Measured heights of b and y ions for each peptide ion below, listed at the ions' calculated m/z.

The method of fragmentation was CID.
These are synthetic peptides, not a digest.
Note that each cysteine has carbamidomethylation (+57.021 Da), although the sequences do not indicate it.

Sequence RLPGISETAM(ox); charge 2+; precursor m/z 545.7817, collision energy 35
* 166.053;15 "y1"
* 237.090;10 "y2"
* 270.192;33 "b2"
* 338.138;13 "y3"
* 367.245;2 "b3"
* 424.267;3 "b4"
* 427.740;3 "b8(2+)"
* 463.259;12 "b9(2+)"
* 467.181;5 "y4"
* 537.351;100 "b5"
* 554.213;21 "y5"
* 624.383;7 "b6"
* 667.297;3 "y6"
* 724.318;2 "y7"
* 753.425;17 "b7"
* 821.371;49 "y8"
* 854.473;14 "b8"
* 925.510;57 "b9"

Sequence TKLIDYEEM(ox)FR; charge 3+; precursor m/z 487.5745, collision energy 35
* 175.119;17 "y1"
* 228.663;7 "b4(2+)"
* 230.150;12 "b2"
* 235.115;3 "y3(2+)"
* 286.176;7 "b5(2+)"
* 299.636;14 "y4(2+)"
* 322.187;29 "y2"
* 343.234;8 "b3"
* 364.158;13 "y5(2+)"
* 367.708;17 "b6(2+)"
* 432.229;63 "b7(2+)"
* 445.689;29 "y6(2+)"
* 456.318;67 "b4"
* 469.223;98 "y3"
* 496.750;5 "b8(2+)"
* 503.203;57 "y7(2+)"
* 559.745;11 "y8(2+)"
* 570.268;22 "b9(2+)"
* 571.345;35 "b5"
* 598.265;100 "y4"
* 616.287;32 "y9(2+)"
* 643.802;8 "b10(2+)"
* 680.334;5 "y10(2+)"
* 727.308;25 "y5"
* 734.408;15 "b6"
* 863.451;9 "b7"
* 890.371;2 "y6"
* 992.494;1 "b8"
* 1005.398;1 "y7"

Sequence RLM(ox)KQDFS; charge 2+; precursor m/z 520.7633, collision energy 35
* 253.118;19 "y2"
* 270.192;6 "b2"
* 337.194;6 "b5(2+)"
* 386.171;9 "y6(2+)"
* 394.708;53 "b6(2+)"
* 417.228;53 "b3"
* 468.242;100 "b7(2+)"
* 496.204;6 "y4"
* 545.323;16 "b4"
* 624.299;3 "y5"
* 673.381;22 "b5"
* 771.334;6 "y6"
* 788.408;31 "b6"

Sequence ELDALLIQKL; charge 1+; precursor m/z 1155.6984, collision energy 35
* 358.161;5 "b3"
* 388.255;8 "y3"
* 501.340;18 "y4"
* 542.282;28 "b5"
* 614.424;20 "y5"
* 655.366;100 "b6"
* 727.508;8 "y6"
* 768.450;57 "b7"
* 798.545;26 "y7"
* 896.509;16 "b8"
* 913.572;5 "y8"
* 1024.604;12 "b9"